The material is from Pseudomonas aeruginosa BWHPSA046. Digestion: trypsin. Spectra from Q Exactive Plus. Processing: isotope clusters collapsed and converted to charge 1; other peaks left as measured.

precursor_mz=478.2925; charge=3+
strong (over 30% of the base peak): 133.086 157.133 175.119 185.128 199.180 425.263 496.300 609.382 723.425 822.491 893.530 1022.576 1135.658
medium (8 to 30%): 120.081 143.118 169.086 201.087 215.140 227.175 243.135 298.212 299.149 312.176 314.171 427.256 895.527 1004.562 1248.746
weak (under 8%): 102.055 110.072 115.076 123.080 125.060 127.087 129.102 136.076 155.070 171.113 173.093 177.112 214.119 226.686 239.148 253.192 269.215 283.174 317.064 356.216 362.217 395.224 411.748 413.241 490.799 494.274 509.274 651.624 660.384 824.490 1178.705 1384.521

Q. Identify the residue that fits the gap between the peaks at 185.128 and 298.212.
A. Peak-to-peak difference 113.084; matches leucine or isoleucine (L/I), residue mass 113.084.

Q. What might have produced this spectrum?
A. LALLEAVNLALHR
Posterior probability: 0.99

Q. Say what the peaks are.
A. {"y6": 723.425, "y9": 1022.576, "y4": 496.300, "y8": 893.530, "b2": 185.128, "a2": 157.133, "int LL-CO": 199.180, "y3": 425.263, "y7": 822.491, "y1": 175.119, "y10": 1135.658, "y5": 609.382, "int LEA": 314.171, "y2": 312.176, "int LE": 243.135, "int LL": 227.175, "b3": 298.212, "y11": 1248.746, "int LE-CO": 215.140, "int ALLE": 427.256, "int EA": 201.087, "int AV-CO": 143.118, "y9-H2O": 1004.562, "int VN": 214.119, "int LLE": 356.216, "y6++": 362.217, "y7++": 411.748, "int LEAV": 413.241, "int AV": 171.113, "int EA-CO": 173.093, "b8": 824.490, "y12++": 660.384, "immonium H": 110.072, "immonium E": 102.055}

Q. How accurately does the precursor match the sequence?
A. The deviation from the calculated m/z of 478.2927 is -0.4 ppm.

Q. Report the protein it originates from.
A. 2-oxoisovalerate dehydrogenase subunit beta (GUL26_03000, A0A069QA02), residues 11 to 23 (not unique: other genes encoding it, 7).